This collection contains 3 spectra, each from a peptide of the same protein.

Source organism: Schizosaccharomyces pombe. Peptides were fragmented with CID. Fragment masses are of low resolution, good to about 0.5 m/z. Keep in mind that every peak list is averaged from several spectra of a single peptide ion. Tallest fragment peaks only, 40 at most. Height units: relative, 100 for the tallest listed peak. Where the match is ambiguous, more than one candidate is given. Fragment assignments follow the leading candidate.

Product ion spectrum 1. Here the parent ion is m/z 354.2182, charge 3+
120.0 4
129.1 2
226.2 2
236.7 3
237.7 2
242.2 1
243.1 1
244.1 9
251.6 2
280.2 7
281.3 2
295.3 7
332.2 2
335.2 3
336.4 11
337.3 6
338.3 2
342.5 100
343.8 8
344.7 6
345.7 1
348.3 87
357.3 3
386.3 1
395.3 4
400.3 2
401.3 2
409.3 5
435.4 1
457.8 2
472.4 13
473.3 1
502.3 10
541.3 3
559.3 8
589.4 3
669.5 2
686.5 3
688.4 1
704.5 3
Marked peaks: 120.0 (imm. F) | 236.7 (y4(2+)) | 244.1 (y2) | 251.6 (b4(2+)) | 280.2 (y5(2+)) | 295.3 (b5(2+)) | 343.8 (b6-H2O(2+)) | 348.3 (p-H2O(3+)) | 357.3 (y3) | 409.3 (b7(2+)) | 472.4 (y4) | 473.3 (y4 M+1) | 502.3 (b4) | 541.3 (y5-H2O) | 559.3 (y5) | 589.4 (b5) | 686.5 (b6-H2O) | 704.5 (b6)
Interpretation: KLIFSDLPK [high]

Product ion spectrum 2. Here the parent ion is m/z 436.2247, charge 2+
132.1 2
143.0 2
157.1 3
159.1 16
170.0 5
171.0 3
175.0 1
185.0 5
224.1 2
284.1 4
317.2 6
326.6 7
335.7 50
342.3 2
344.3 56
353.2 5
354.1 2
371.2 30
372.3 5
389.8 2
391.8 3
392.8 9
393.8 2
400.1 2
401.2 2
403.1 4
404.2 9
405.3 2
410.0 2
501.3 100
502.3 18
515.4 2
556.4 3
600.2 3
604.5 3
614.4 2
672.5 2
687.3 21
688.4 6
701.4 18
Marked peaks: 159.1 (imm. W) | 185.0 (b2) | 317.2 (y3) | 344.3 (y6(2+)) | 353.2 (b3-H2O) | 371.2 (b3) | 372.3 (b3 M+1) | 392.8 (y7(2+)) | 404.2 (y4) | 405.3 (y4 M+1) | 501.3 (y5) | 502.3 (y5 M+1) | 687.3 (y6) | 688.4 (y6 M+1)
Interpretation: SPWPSAAR [high]

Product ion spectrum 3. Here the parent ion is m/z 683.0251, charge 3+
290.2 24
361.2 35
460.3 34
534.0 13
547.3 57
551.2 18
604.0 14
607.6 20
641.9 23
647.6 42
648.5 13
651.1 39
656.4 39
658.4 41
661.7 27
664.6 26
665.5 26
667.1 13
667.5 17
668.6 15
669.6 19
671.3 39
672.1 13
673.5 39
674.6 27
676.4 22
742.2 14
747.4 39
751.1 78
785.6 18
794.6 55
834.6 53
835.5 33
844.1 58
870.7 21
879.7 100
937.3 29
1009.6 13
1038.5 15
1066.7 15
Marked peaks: 290.2 (y2) | 361.2 (y3) | 460.3 (y4) | 534.0 (b11(2+)) | 547.3 (y5) | 607.6 (b12(2+)) | 641.9 (b13-H2O(2+)) | 651.1 (b13(2+)) | 658.4 (y6-H2O) | 676.4 (y6) | 742.2 (b15-H2O(2+)) | 747.4 (y7) | 751.1 (b15(2+)) | 785.6 (b16-H2O(2+)) | 794.6 (b16(2+)) | 834.6 (y8) | 835.5 (y8 M+1) | 844.1 (b17(2+)) | 870.7 (b18-H2O(2+)) | 879.7 (b18(2+)) | 937.3 (b19(2+)) | 1009.6 (b10) | 1038.5 (y10) | 1066.7 (b11)
Interpretation: LGAIHSVIFAGFSAESVADR [high]

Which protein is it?
Probable acetyl-coenzyme A synthetase (SPCC191.02c, P78773).

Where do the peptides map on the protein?
LGAIHSVIFAGFSAESVADR (165-184), SPWPSAAR (478-485), KLIFSDLPK (605-613).

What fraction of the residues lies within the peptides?
The peptides cover 37 of the 662 residues, i.e. 6%.